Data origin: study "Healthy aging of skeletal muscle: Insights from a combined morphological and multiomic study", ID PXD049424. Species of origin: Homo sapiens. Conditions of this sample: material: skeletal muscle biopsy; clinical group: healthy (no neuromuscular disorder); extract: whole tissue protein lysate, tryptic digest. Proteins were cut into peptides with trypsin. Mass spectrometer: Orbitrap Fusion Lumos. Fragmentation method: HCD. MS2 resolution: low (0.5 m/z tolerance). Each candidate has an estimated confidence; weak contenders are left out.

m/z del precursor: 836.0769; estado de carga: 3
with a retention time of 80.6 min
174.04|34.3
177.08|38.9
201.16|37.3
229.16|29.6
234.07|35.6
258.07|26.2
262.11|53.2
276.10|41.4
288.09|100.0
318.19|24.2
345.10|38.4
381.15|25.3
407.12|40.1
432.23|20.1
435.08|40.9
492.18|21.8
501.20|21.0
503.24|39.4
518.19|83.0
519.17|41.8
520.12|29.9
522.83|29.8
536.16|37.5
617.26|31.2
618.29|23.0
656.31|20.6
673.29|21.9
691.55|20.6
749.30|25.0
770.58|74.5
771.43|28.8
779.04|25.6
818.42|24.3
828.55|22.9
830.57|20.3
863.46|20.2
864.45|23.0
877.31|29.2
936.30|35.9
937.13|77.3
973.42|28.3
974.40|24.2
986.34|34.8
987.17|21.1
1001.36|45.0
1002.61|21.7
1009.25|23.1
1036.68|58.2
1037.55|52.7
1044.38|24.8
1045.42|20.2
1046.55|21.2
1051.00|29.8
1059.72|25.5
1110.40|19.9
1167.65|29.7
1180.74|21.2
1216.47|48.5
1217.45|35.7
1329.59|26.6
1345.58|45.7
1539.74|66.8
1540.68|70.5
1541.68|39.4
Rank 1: [Acetyl]-MNFTVGFKPLLGDAHSMDNLEK
Estimated probability: 0.99
Modified residues: acetylation on the N-terminus | Elemental formula: C111H172N28O34S2 | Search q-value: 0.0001 | From protein: Tripartite motif-containing protein 54 (TRIM54, Q9BYV2) | Taxon: Homo sapiens | Observed mass: 2505.209 Da
Peak assignments:
174.04 b1
258.07 y2-18
276.10 y2
288.09 b2
318.19 b5(2+)
407.12 a3
435.08 b3
503.24 y4
518.19 b4-18
522.83 y9(2+)
536.16 b4
617.26 b5-18
618.29 y5
656.31 y12-18(2+)
691.55 y19(3+)
749.30 y6
770.58 y14(2+)
818.42 y7-18
936.30 y17(2+)
973.42 y8
986.34 y18(2+)
1002.61 b18(2+)
1036.68 y19(2+)
1044.38 y9
1045.42 y9 iso1
1046.55 b9-18
1059.72 b19(2+)
1110.40 y20(2+)
1180.74 b21(2+)
1216.47 y11
1217.45 y11 iso1
1329.59 y12
1539.74 y14
1540.68 y14 iso1